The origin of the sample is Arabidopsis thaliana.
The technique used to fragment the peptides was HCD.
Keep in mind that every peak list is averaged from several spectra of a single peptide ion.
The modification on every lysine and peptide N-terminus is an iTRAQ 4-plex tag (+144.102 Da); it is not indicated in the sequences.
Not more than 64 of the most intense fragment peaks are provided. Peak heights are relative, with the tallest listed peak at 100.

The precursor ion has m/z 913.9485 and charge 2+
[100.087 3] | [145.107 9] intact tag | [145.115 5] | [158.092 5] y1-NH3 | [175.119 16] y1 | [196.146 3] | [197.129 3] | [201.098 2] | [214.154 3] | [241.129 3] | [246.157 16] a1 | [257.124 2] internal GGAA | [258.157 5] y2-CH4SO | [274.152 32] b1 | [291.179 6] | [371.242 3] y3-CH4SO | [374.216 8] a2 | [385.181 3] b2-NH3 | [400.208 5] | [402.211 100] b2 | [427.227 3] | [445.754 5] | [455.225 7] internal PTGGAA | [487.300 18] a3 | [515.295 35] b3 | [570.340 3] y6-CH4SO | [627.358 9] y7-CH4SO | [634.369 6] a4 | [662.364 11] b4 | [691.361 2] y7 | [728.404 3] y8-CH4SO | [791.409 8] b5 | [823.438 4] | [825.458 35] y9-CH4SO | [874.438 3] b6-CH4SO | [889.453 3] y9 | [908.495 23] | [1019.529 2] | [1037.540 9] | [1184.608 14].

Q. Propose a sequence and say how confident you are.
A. EQIFEM[Oxidation]PTGGAAIM[Oxidation]R (confidence 99%)

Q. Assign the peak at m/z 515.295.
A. For m/z 515.295, the assignment is b3: the first 3 residues (EQI), charge 1+.

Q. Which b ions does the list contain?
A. b1, b2, b3, b4 and b5.